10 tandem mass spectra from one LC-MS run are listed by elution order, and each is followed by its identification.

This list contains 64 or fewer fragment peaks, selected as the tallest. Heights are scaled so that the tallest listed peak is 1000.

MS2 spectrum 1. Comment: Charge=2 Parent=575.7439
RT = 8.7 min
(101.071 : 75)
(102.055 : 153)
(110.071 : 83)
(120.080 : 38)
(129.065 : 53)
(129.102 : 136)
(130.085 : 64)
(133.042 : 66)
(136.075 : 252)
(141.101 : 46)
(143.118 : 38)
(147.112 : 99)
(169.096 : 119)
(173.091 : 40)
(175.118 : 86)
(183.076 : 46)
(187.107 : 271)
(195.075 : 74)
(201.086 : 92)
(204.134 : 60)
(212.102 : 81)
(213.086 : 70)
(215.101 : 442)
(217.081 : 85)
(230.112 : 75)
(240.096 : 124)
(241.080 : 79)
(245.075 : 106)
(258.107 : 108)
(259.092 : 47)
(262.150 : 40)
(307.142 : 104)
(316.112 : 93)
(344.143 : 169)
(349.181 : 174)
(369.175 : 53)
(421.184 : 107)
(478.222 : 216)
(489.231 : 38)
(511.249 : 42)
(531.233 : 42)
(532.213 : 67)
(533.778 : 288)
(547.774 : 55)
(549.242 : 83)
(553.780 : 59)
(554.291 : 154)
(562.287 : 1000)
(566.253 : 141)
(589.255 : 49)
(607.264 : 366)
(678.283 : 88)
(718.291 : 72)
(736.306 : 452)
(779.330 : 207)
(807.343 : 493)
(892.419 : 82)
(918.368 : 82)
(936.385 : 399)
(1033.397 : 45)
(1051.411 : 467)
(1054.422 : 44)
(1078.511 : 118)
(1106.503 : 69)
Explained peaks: 175.118 y1 +R, 262.150 y2 +S, 349.181 y3 +S, 478.222 y4 +E, 607.264 y5 +E, 736.306 y6 +E, 807.343 y7 +A, 936.385 y8 +E, 1051.411 y9 +D, 215.101 b2 +VD, 344.143 b3 +E, 589.255 y5-H2O, 718.291 y6-H2O, 918.368 y8-H2O, 1033.397 y9-H2O, 187.107 a2, 173.091 internal-EA-CO, 183.076 internal-EA-H2O, 201.086 internal-EA, 217.081 internal-ES, 241.080 internal-EE-H2O, 245.075 internal-DE, 259.092 internal-EE, 316.112 internal-DEA, 102.055 immonium E
Rank 1: VDEAEEESSR, secure, 99%
Explained intensity: 50%

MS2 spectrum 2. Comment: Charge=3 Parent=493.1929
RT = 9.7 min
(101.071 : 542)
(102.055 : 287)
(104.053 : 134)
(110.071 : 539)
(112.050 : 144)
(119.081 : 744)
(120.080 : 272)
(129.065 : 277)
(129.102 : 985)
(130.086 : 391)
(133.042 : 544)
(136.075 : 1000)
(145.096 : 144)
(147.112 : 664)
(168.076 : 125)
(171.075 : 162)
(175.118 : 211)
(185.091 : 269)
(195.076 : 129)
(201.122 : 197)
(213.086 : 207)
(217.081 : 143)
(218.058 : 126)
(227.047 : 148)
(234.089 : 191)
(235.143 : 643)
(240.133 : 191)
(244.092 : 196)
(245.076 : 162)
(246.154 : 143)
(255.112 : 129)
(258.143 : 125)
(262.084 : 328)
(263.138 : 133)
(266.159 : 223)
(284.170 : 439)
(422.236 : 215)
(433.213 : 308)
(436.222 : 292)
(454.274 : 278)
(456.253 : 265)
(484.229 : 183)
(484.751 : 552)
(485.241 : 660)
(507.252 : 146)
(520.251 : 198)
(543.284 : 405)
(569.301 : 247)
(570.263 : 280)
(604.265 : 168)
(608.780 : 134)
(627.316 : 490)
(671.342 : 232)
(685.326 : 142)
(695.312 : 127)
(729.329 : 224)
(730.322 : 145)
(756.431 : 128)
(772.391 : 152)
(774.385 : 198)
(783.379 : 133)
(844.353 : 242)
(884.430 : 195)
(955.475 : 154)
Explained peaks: 147.112 y1 +K, 284.170 y2 +H, 454.274 y4 +GI, 569.301 y5 +D, 729.329 y6 +C(cam), 844.353 y7 +D, 262.084 b2 +TC(cam), 129.102 y1-H2O, 130.086 y1-NH3, 266.159 y2-H2O, 234.089 a2, 102.055 immonium E, 110.071 immonium H, 133.042 immonium C(cam)
Rank 1: TC(cam)GADEDC(cam)DGIHK, secure, 99%
Explained intensity: 31%

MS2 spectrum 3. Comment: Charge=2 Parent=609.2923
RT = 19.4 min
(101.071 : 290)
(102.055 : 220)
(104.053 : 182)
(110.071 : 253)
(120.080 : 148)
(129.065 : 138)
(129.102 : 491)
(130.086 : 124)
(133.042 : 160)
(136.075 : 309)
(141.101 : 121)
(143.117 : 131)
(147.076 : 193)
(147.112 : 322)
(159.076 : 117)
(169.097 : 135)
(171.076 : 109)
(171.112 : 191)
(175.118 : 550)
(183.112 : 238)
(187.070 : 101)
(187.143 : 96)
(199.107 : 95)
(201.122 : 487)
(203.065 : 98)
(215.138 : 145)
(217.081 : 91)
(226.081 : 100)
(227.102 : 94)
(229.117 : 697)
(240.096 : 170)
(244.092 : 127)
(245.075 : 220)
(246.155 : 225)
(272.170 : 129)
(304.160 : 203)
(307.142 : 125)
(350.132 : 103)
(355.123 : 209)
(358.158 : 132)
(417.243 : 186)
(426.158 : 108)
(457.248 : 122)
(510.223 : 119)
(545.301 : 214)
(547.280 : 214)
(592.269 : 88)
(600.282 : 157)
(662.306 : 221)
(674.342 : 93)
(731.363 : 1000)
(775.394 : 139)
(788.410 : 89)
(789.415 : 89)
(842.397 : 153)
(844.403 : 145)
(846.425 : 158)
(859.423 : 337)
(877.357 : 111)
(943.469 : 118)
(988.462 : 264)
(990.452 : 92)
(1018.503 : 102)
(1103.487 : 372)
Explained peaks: 175.118 y1 +R, 304.160 y2 +E, 417.243 y3 +L, 545.301 y4 +Q, 674.342 y5 +E, 731.363 y6 +G, 859.423 y7 +Q, 988.462 y8 +E, 1103.487 y9 +D, 229.117 b2 +LD, 358.158 b3 +E, 842.397 y7-NH3, 201.122 a2, 600.282 precursor-NH3 2+, 101.071 immonium Q, 102.055 immonium E
Rank 1: LDEQGEQLER picked at isotope +1, secure, 99%
Explained intensity: 42%

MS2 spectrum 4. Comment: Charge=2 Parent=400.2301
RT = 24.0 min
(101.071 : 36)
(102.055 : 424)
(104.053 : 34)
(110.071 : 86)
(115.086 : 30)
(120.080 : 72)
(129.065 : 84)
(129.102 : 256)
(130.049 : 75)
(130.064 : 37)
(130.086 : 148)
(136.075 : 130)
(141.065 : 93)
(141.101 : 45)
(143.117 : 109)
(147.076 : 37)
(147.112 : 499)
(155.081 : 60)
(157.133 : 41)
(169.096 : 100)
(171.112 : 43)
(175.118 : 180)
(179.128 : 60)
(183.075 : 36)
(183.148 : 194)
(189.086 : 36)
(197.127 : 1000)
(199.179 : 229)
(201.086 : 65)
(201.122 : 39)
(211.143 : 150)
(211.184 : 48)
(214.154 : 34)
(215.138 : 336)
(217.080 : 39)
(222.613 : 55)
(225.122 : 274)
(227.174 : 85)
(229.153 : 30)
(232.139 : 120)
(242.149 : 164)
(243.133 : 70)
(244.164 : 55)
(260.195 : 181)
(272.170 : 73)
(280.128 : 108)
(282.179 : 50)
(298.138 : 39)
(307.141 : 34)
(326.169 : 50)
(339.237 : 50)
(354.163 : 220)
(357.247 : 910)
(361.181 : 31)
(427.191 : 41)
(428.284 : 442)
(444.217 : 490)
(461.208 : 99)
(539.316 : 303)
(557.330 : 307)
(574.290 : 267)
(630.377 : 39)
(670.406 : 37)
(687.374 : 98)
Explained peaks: 147.112 y1 +K, 260.195 y2 +L, 357.247 y3 +P, 428.284 y4 +A, 557.330 y5 +E, 670.406 y6 +L, 243.133 b2 +EL, 129.102 y1-H2O, 130.086 y1-NH3, 339.237 y3-H2O, 539.316 y5-H2O, 225.122 b2-H2O, 354.163 b3-H2O, 102.055 a1, 215.138 a2, 141.101 internal-AP-CO, 169.096 internal-AP, 183.075 internal-EA-H2O, 183.148 internal-PL-CO, 201.086 internal-EA, 211.143 internal-PL, 280.128 internal-EAP-H2O, 282.179 internal-APL, 298.138 internal-EAP
Rank 1: ELEAPLK, secure, 99%
Explained intensity: 55%

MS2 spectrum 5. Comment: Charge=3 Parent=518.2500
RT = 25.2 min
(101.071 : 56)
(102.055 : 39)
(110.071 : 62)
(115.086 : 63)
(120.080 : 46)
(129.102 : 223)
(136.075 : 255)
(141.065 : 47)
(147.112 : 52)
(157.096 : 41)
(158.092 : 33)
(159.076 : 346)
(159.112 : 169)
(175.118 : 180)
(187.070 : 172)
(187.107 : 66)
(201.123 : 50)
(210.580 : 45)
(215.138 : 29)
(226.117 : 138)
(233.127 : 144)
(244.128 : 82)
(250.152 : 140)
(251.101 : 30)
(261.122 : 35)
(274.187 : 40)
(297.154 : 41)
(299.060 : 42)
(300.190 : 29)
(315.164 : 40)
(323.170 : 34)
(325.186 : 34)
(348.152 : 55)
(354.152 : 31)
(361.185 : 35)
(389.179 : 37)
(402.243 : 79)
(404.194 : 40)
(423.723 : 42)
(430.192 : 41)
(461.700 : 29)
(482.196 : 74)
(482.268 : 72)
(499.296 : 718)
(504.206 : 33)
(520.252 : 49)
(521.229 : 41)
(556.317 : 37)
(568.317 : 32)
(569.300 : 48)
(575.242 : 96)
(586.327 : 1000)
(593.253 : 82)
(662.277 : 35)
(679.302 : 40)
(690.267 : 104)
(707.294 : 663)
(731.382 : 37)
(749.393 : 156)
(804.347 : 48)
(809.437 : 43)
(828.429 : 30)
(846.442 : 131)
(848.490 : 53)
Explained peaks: 175.118 y1 +R, 274.187 y2 +V, 402.243 y3 +Q, 499.296 y4 +P, 250.152 y4 2+, 586.327 y5 +S, 749.393 y6 +Y, 846.442 y7 +P, 423.723 y7 2+, 187.070 b2 +DA, 430.192 b4 +DK, 593.253 b5 +Y, 707.294 b6 +N, 354.152 b6 2+, 804.347 b7 +P, 158.092 y1-NH3, 482.268 y4-NH3, 568.317 y5-H2O, 569.300 y5-NH3, 731.382 y6-H2O, 828.429 y7-H2O, 575.242 b5-H2O, 690.267 b6-NH3, 159.076 a2, 679.302 a6, 226.117 internal-PQ, 233.127 internal-PY-CO, 244.128 internal-DK, 251.101 internal-YS, 261.122 internal-PY, 315.164 internal-ADK, 325.186 internal-PQV, 348.152 internal-PYS, 521.229 internal-DKYN, 101.071 immonium Q, 136.075 immonium Y
Rank 1: DADKYNPYSPQVR, secure, 99%
Explained intensity: 77%

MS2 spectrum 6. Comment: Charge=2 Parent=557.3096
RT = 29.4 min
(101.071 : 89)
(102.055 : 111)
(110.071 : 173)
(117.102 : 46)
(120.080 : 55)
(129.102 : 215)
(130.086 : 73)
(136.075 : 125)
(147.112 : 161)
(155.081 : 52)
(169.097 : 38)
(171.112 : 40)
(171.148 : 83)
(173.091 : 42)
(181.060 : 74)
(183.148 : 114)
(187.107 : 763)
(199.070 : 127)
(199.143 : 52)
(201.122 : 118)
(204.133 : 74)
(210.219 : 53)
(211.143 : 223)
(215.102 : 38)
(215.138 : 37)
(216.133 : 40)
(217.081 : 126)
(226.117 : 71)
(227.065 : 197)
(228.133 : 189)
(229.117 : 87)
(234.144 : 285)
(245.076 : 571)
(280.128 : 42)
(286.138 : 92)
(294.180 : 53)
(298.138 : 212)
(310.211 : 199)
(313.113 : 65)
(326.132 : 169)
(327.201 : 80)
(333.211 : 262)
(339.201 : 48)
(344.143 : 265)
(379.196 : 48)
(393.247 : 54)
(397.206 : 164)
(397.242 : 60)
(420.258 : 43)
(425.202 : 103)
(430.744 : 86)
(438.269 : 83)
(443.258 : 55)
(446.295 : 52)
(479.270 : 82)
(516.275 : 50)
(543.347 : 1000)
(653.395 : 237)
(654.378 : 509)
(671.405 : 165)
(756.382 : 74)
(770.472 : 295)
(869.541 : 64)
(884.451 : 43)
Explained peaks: 147.112 y1 +K, 234.144 y2 +S, 333.211 y3 +V, 446.295 y4 +I, 543.347 y5 +P, 671.405 y6 +Q, 770.472 y7 +V, 869.541 y8 +V, 245.076 b2 +ED, 344.143 b3 +V, 129.102 y1-H2O, 130.086 y1-NH3, 216.133 y2-H2O, 653.395 y6-H2O, 654.378 y6-NH3, 327.201 y6-H2O 2+, 227.065 b2-H2O, 326.132 b3-H2O, 425.202 b4-H2O, 102.055 a1, 217.081 a2, 169.097 internal-VS-H2O, 171.148 internal-VV-CO, 183.148 internal-PI-CO, 187.107 internal-VS, 199.143 internal-VV, 211.143 internal-PI, 215.102 internal-DV, 226.117 internal-QP, 228.133 internal-VQ, 310.211 internal-PIV, 339.201 internal-QPI, 397.242 internal-PIVS, 438.269 internal-VQPI, 101.071 immonium Q
Rank 1: EDVVQPIVSK, secure, 99%
Explained intensity: 76%

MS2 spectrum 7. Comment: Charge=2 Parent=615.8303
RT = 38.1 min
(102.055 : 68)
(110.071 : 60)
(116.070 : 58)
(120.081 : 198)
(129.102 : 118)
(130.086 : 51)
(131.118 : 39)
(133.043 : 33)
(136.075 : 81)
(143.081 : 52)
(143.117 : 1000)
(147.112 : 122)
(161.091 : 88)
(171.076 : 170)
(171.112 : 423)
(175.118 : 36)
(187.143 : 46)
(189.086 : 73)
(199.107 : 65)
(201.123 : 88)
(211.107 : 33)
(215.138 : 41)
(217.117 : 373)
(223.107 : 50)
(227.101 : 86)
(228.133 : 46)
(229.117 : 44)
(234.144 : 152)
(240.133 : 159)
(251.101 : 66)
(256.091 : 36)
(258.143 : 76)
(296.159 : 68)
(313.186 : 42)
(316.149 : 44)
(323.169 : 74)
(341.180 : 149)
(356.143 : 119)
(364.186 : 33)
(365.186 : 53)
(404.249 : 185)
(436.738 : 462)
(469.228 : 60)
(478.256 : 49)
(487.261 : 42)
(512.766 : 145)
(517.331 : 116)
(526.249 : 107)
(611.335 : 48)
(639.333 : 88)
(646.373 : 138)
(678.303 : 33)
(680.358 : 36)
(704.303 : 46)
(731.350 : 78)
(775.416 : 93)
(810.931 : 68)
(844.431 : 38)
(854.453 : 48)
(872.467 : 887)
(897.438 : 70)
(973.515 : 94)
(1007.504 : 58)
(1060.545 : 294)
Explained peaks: 147.112 y1 +K, 234.144 y2 +S, 404.249 y4 +GI, 517.331 y5 +L, 646.373 y6 +E, 775.416 y7 +E, 872.467 y8 +P, 436.738 y8 2+, 973.515 y9 +T, 487.261 y9 2+, 1060.545 y10 +S, 171.112 b2 +GI, 258.143 b3 +S, 129.102 y1-H2O, 130.086 y1-NH3, 217.117 y2-NH3, 854.453 y8-H2O, 478.256 y9-H2O 2+, 240.133 b3-H2O, 341.180 b4-H2O, 143.117 a2, 161.091 internal-ST-CO, 171.076 internal-ST-H2O, 189.086 internal-ST, 199.107 internal-TP, 201.123 internal-IS, 227.101 internal-PE, 356.143 internal-PEE, 469.228 internal-PEEL, 526.249 internal-PEELG, 639.333 internal-PEELGI, 102.055 immonium E
Rank 1: GISTPEELGISK, secure, 99%
Explained intensity: 77%

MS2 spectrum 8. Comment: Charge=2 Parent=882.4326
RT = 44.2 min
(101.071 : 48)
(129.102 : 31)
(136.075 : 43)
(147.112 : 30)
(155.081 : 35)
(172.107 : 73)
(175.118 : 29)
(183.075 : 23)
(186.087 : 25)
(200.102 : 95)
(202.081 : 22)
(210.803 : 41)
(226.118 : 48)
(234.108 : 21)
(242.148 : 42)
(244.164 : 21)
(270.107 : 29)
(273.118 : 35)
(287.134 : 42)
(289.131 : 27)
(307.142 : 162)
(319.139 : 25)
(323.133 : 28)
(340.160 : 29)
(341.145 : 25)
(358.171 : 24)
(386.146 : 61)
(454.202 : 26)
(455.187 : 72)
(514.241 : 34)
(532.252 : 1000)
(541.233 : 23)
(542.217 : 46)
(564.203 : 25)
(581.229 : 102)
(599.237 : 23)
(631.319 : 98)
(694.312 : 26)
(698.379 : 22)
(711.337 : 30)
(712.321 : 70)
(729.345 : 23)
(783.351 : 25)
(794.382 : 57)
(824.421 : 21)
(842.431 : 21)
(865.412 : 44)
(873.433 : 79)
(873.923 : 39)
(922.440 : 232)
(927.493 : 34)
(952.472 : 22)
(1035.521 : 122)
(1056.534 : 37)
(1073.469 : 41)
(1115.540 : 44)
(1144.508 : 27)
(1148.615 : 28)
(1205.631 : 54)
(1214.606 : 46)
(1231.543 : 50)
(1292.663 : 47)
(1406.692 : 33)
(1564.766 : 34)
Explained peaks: 147.112 y1 +K, 307.142 y2 +C(cam), 532.252 y4 +PQ, 631.319 y5 +V, 794.382 y6 +Y, 865.412 y7 +A, 922.440 y8 +G, 1035.521 y9 +I, 1148.615 y10 +L, 1205.631 y11 +G, 1292.663 y12 +S, 1406.692 y13 +N, 1564.766 y15 +SA, 200.102 b2 +QA, 287.134 b3 +S, 358.171 b4 +A, 729.345 b8, 842.431 b9 +I, 129.102 y1-H2O, 289.131 y2-H2O, 514.241 y4-H2O, 183.075 b2-NH3, 270.107 b3-NH3, 340.160 b4-H2O, 341.145 b4-NH3, 454.202 b5-H2O, 455.187 b5-NH3, 541.233 b6-H2O, 542.217 b6-NH3, 599.237 b7-NH3, 711.337 b8-H2O, 712.321 b8-NH3, 824.421 b9-H2O, 952.472 b11-H2O, 1115.540 b12-H2O, 1214.606 b13-H2O, 101.071 a1, 172.107 a2, 873.433 precursor-H2O 2+, 873.923 precursor-NH3 2+, 186.087 internal-AN, 202.081 internal-NS, 226.118 internal-PQ, 242.148 internal-IGA, 273.118 internal-SAN, 386.146 internal-PQC(cam), 136.075 immonium Y
Rank 1: QASANSGLIGAYVPQC(cam)K, probable, 90%
Explained intensity: 85%

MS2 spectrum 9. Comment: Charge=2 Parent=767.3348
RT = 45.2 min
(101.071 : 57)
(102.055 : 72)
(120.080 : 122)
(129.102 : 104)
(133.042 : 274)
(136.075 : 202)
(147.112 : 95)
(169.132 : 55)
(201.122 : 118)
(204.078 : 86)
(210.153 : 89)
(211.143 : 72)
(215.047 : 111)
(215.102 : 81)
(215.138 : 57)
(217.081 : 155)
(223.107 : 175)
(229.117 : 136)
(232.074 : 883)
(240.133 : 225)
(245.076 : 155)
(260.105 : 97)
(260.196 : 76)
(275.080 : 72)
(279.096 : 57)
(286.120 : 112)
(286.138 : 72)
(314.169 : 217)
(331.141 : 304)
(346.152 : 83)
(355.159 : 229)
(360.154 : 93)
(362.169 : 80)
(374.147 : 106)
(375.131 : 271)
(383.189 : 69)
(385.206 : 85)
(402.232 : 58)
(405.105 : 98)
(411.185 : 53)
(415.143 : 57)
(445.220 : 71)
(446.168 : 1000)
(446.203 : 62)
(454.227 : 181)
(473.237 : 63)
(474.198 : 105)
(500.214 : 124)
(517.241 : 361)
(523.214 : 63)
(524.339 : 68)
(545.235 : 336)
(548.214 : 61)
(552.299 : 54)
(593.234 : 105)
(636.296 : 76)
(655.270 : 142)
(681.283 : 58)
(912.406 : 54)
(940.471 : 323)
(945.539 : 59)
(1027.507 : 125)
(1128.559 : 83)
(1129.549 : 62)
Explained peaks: 147.112 y1 +K, 260.196 y2 +L, 552.299 y4 +YE, 940.471 y8, 1027.507 y9 +S, 1128.559 y10 +T, 245.076 b2 +DE, 405.105 b3 +C(cam), 129.102 y1-H2O, 217.081 a2, 102.055 immonium E, 120.080 immonium F, 133.042 immonium C(cam), 136.075 immonium Y
Rank 1: DEC(cam)TSPSGFYELK picked at isotope +1, probable, 90%
Explained intensity: 21%

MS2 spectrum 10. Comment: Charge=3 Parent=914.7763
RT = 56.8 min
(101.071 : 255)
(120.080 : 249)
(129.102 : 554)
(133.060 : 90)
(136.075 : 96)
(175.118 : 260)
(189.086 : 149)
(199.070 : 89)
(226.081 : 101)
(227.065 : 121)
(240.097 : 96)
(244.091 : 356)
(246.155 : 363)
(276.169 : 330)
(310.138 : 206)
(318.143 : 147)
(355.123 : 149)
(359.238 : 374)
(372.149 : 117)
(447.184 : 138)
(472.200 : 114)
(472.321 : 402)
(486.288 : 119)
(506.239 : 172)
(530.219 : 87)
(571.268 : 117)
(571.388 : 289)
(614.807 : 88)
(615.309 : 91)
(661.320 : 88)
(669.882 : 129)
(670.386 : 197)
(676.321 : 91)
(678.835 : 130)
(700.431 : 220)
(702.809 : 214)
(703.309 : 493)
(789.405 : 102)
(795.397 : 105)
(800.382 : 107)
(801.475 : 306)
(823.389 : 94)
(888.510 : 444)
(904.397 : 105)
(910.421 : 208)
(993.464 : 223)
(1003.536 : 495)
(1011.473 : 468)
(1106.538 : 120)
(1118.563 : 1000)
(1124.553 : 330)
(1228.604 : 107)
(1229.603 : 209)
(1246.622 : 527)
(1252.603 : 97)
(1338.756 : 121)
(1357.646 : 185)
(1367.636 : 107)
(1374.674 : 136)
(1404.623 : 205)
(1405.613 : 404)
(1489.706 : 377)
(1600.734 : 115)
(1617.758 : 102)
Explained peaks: 175.118 y1 +R, 246.155 y2 +A, 359.238 y3 +L, 472.321 y4 +L, 571.388 y5 +V, 700.431 y6 +E, 801.475 y7 +T, 888.510 y8 +S, 1003.536 y9 +D, 1118.563 y10 +D, 1246.622 y11 +Q, 1374.674 y12 +Q, 1489.706 y13 +D, 1617.758 y14 +Q, 189.086 b2 +ST, 795.397 b7, 910.421 b8 +D, 1011.473 b9 +T, 506.239 b9 2+, 1124.553 b10 +I, 1252.603 b11 +Q, 1367.636 b12 +D, 1228.604 y11-H2O, 1229.603 y11-NH3, 614.807 y11-H2O 2+, 1357.646 y12-NH3, 678.835 y12-H2O 2+, 1600.734 y14-NH3, 800.382 y14-H2O 2+, 318.143 b3-H2O, 993.464 b9-H2O, 1106.538 b10-H2O, 244.091 internal-QD, 276.169 internal-FK, 372.149 internal-QDQ, 447.184 internal-PSFD, 661.320 internal-PSFDTI, 101.071 immonium Q, 120.080 immonium F, 615.309 y11-H2O 2+ isotope
Rank 1: STFKPSFDTIQDQQDDSTEVLLAR picked at isotope +1, secure, 99%
Explained intensity: 71%

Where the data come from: The sample was obtained from Actinia fragacea. Proteome survey of the sea anemone Actinia fragacea, comparing the venomous nematocyst extract with four tissues (acrorhagi, tentacles, mesenteric filaments, column) and mucus secretion. Nematocysts were isolated from pooled tentacles of specimen batches, and tissues and mucus were dissected from three specimens, to catalogue toxins, antimicrobial peptides and other bioactive proteins. The proteins had been digested by trypsin. Fragmentation was carried out by HCD, with Q Exactive HF as the instrument.